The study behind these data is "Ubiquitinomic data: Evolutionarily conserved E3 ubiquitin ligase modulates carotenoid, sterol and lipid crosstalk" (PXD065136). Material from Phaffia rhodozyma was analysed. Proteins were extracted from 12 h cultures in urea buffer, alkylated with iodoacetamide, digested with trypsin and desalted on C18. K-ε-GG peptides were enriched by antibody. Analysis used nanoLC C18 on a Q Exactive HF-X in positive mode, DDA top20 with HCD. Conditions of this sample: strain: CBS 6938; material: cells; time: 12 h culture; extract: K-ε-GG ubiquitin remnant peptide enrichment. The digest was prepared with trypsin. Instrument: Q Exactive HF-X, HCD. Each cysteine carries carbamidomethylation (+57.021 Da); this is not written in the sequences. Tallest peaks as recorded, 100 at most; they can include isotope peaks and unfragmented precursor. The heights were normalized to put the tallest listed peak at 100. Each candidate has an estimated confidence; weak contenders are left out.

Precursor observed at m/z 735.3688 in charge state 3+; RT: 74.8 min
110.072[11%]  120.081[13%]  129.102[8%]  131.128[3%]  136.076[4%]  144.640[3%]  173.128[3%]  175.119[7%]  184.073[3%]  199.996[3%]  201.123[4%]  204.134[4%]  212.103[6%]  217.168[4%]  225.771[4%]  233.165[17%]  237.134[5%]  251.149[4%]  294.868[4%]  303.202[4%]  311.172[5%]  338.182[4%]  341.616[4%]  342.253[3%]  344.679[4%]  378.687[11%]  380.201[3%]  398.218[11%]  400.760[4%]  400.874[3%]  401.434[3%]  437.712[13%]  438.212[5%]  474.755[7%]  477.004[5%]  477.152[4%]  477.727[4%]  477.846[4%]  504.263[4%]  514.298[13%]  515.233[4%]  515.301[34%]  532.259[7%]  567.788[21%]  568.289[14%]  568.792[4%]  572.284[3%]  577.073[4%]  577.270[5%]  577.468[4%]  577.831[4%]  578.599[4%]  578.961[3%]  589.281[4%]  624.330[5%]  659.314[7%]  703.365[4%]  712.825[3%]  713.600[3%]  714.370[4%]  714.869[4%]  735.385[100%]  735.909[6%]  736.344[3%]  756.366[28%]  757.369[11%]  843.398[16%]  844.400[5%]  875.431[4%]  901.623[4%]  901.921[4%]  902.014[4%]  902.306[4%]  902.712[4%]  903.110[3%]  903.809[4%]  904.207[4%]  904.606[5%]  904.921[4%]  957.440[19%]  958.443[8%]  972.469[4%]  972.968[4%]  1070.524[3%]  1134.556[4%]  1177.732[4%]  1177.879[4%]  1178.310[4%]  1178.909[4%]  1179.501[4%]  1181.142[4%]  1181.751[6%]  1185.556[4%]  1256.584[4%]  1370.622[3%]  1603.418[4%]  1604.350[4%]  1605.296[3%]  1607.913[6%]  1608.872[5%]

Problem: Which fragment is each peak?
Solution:
175.119	y1
338.182	y2
572.284	y4
659.314	y5
756.366	y6
378.687	y6^2
843.398	y7
957.440	y8
1070.524	y9
1185.556	y10
1256.584	y11
1370.622	y12
972.469	y17^2
398.218	b3
474.755	b8^2
567.788	b10^2
624.330	b11^2
703.365	b6-H2O
233.165	a2
110.072	imm(H)
120.081	imm(F)
136.076	imm(Y)
568.289	b10^2 13C
568.792	b10^2 13C2
757.369	y6 13C
844.400	y7 13C
958.443	y8 13C
972.968	y17^2 13C

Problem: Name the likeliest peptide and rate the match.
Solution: FIHVSHLNADLNSPSSFYR
Confidence: 99%

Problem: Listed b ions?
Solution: b3, b8, b10 and b11.

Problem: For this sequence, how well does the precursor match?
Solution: The error is +1.6 ppm, given a calculated m/z of 735.3676.

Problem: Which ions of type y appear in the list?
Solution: y1, y2, y4, y5, y6, y7, y8, y9, y10, y11, y12 and y17.

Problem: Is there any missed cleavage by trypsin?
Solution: There are none.